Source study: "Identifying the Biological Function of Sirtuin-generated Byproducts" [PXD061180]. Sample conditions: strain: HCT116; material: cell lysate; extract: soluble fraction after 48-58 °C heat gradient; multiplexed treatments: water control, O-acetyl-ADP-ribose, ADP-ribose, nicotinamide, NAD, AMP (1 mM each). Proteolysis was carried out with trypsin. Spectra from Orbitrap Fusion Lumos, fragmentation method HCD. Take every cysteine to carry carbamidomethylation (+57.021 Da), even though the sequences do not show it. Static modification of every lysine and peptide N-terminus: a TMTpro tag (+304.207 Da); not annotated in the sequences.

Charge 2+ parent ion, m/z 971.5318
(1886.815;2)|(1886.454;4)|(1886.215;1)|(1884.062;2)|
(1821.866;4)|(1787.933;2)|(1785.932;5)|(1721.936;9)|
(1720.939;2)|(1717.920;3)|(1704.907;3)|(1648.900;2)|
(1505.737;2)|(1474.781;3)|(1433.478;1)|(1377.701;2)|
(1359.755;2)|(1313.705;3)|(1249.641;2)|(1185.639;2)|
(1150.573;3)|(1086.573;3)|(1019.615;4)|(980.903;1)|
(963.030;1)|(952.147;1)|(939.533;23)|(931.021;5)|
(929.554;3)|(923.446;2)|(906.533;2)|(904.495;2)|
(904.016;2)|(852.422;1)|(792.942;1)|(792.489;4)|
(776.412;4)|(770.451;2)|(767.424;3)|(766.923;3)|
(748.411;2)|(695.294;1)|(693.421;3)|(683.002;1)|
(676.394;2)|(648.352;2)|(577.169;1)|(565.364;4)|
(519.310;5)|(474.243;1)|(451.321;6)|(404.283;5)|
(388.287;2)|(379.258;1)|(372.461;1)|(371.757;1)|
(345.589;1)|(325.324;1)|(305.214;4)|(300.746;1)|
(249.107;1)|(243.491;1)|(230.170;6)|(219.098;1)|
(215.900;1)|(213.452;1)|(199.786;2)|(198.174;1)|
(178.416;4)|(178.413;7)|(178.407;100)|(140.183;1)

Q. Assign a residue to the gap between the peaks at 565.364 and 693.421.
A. Observed difference: 128.057. Matching residue: glutamine (Q). Residue mass: 128.059.

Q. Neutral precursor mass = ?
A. 1941.049 Da. Working: subtract the proton mass 1.00728 from the m/z, then multiply by 2.

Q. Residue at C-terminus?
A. Lysine, i.e. K.

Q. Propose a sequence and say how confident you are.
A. VDEQM(ox)LNVQNK [99%]

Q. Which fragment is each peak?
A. y1 451.32 | y2 565.36 | y3 693.42 | y4 792.49 | y5 906.53 | y6 1019.62 | b1 404.28 | b2 519.31 | b3 648.35 | b4 776.41 | b5 923.45 | b7 1150.57 | b8 1249.64 | b9 1377.70 | y3-NH3 676.39 | y9-CH4SO 1359.76 | y10-CH4SO 1474.78 | b7-CH4SO 1086.57 | b8-CH4SO 1185.64 | b9-CH4SO 1313.71 | a4 748.41 | prec-CH4SO 2+ 939.53 | tag ion 305.21

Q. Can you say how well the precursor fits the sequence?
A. Expected m/z 971.5316; deviation +0.2 ppm.

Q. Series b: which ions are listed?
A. b1, b2, b3, b4, b5, b7, b8 and b9.

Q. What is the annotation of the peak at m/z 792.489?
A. The ion y4 accounts for m/z 792.489: the last 4 residues (VQNK), charge 1+.

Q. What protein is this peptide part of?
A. Tubulin beta-4B chain (TUBB4B, P68371), residues 326 to 336; number of other genes with the same peptide: 3.